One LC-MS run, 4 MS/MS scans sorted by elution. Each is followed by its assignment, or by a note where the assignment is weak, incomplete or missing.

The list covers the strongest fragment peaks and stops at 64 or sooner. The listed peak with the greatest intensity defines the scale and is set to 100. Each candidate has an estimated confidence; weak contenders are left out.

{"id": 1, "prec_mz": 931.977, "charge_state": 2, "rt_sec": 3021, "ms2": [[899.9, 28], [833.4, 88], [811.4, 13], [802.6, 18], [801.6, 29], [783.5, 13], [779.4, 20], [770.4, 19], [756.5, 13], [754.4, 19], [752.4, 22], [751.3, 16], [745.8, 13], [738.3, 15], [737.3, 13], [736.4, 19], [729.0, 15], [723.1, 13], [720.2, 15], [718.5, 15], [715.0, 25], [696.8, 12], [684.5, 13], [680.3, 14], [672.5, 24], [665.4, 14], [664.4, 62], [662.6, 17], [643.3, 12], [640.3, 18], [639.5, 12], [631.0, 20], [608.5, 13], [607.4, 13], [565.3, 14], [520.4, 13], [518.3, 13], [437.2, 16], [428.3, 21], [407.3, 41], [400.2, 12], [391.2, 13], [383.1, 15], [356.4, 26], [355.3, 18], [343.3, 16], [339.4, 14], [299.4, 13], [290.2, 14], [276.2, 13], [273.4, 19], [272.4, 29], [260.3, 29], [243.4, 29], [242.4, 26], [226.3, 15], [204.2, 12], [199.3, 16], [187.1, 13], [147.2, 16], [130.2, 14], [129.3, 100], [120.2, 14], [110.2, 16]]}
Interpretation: LKGEMM(+15.99)DLQHGSLFLK
Confidence in the match: moderate, 70%
Other candidates: LKGEM(+15.99)MDLQHGSLFLK - very low, 30%
The doubt is over which residue is modified.
Fragment matches (first sequence): 129.3 y1-18, 664.4 y6, 407.3 y3, 801.6 y7, 260.3 y2, 428.3 b4, 802.6 y7 isotope, 147.2 y1, 110.2 Imm-H, 718.5 y12^2, 665.4 y6 isotope, 120.2 Imm-F, 811.4 y14^2, 607.4 y5, 520.4 y4

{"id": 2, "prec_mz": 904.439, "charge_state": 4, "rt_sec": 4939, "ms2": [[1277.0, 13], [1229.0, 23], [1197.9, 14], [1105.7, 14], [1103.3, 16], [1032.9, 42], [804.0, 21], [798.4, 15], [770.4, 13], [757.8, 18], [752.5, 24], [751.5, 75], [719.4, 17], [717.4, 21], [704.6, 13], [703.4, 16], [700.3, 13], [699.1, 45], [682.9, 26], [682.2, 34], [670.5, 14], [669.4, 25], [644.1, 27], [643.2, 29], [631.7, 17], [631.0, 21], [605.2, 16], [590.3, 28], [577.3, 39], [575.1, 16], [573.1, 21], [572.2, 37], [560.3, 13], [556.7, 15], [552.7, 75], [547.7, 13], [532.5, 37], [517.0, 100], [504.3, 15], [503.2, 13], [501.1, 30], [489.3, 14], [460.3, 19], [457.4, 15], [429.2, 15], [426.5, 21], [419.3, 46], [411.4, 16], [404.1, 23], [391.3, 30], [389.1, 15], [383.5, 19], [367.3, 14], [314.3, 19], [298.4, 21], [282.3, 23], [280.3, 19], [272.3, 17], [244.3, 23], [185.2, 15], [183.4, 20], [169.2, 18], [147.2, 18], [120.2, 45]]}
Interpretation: IGYNPATVPFVPISGWHGDNM(+15.99)LEPSPNMPWFK
Confidence in the match: high, 85%
Other candidates: nothing close
Chemical formula: C169H240N40O45S2 | Calculated mass: 3613.7163 Da
Fragment matches: 552.7 y9^2, 120.2 Imm-F, 577.3 y4, 1229.0 y21^2, 717.4 b7, 804.0 y13^2, 460.3 y7^2, 147.2 y1, 1103.3 y9, 798.4 b8-18, 560.3 y4-17

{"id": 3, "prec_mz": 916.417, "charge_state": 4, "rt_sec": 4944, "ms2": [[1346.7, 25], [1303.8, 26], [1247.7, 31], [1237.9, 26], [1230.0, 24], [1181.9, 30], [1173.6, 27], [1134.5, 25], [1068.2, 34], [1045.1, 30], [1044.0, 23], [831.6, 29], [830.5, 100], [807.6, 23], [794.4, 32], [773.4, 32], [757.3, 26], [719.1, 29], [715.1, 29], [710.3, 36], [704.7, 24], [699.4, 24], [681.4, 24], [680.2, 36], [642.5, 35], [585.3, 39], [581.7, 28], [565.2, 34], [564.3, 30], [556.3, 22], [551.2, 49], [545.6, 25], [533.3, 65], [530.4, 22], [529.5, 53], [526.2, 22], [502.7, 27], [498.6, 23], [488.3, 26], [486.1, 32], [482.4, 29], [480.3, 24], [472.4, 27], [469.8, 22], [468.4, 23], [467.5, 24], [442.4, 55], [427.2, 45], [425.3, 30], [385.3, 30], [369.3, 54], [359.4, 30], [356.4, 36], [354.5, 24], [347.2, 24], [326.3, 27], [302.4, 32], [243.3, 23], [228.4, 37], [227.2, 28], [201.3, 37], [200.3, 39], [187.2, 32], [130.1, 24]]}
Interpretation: DADC(+57.02)APEEAVMIGDDC(+57.02)RDDVDGAQNIGMLGILVK
Confidence in the match: high, 90%
Other candidates: nothing close
Chemical formula: C149H244N42O57S4 | Calculated mass: 3661.6368 Da
Fragment matches: 830.5 y8, 533.3 b5, 529.5 y5, 228.4 y2-18, 642.5 y6, 1068.2 y30^3 or b19^2, 773.4 y7, 187.2 b2, 359.4 y3, 715.1 y14^2, 831.6 y8 isotope, 472.4 y4, 1237.9 y23^2, 130.1 y1-17, 480.3 b9^2, 530.4 y5 isotope

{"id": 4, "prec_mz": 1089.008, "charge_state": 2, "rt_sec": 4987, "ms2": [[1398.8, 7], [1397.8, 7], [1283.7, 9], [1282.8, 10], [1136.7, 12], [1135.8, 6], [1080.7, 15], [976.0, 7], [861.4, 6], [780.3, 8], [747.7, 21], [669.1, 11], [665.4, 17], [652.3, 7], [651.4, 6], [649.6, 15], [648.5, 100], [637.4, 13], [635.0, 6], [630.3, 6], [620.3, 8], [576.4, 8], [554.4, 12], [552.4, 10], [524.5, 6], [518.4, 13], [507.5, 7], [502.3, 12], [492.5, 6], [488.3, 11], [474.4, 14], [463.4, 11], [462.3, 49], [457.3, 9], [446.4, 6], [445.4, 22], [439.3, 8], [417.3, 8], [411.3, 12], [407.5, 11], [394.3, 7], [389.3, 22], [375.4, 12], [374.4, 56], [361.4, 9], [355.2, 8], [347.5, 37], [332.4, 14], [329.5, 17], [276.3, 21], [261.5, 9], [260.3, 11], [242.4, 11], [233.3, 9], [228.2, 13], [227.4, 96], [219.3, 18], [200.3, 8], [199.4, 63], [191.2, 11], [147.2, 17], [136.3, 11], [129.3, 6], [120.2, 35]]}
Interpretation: LLFAGYDDFNC(+57.02)NVWDSLK
Confidence in the match: very high, 99%
Other candidates: nothing close
Chemical formula: C100H141N23O30S | Calculated mass: 2175.9935 Da
Fragment matches: 648.5 y5, 227.4 b2, 199.4 a2, 374.4 b3, 462.3 y4, 347.5 y3, 120.2 Imm-F, 445.4 b4, 747.7 y6, 147.2 y1, 329.5 y3-18, 665.4 b6, 649.6 y5 isotope, 474.4 a5, 637.4 a6, 502.3 b5, 375.4 b3 isotope, 260.3 y2, 463.4 y4 isotope, 136.3 Imm-Y, 242.4 y2-18, 1282.8 y10, 1283.7 y10 isotope, 417.3 a4, 780.3 b7, 1397.8 y11, 976.0 y16^2, 1398.8 y11 isotope, 1135.8 y9, 861.4 y7, 129.3 y1-18, 446.4 b4 isotope, 630.3 y5-18

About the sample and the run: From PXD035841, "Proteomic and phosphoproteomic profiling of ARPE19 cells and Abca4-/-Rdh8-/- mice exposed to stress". Species listed for the study: Homo sapiens and Mus musculus. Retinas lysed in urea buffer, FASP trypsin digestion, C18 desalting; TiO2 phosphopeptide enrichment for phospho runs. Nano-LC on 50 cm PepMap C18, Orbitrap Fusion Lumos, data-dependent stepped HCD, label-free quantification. Recorded for this sample: genotype: Abca4-/-Rdh8-/- double knockout; material: retina. Proteins were digested with trypsin. Which instrument and fragmentation? Orbitrap Fusion Lumos and HCD. Fragments were measured at unit resolution, so match them within 0.5 m/z.